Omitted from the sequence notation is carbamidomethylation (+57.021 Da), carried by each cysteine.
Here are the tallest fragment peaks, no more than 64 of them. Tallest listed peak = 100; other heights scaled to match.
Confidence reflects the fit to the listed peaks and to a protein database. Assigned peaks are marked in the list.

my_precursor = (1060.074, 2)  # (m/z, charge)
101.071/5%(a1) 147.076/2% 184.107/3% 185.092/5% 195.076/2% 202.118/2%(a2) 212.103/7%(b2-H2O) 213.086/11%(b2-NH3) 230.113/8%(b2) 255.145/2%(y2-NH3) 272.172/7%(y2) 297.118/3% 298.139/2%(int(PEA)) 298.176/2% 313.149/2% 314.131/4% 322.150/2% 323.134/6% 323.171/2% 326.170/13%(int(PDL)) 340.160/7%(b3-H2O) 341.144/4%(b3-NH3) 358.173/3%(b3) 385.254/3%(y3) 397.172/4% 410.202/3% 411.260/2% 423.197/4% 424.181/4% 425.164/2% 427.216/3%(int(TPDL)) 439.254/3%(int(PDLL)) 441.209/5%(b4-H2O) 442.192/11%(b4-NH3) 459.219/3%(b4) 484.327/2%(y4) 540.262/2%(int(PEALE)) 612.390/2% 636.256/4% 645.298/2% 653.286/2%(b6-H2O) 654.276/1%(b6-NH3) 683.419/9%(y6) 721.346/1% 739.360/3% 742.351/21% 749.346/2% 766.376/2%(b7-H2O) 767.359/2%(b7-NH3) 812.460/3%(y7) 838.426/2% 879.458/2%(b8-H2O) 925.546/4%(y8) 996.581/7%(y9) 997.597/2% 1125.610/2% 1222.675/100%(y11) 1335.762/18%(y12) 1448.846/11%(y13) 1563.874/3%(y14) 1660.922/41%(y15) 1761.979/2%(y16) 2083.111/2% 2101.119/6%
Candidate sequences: {"QTQTPDLLPEALEAQVLPR": "99%"}
Modifications: none; Chemical formula: C93H155N25O31; Monoisotopic mass: 2118.1321 Da; Share of listed intensity explained: 76%; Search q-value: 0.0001; Measured neutral mass: 2118.133 Da

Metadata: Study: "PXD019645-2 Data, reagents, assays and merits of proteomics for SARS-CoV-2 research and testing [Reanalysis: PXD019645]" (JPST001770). Digestion of the proteins employed trypsin. For these measurements the instrument was Orbitrap Fusion Lumos.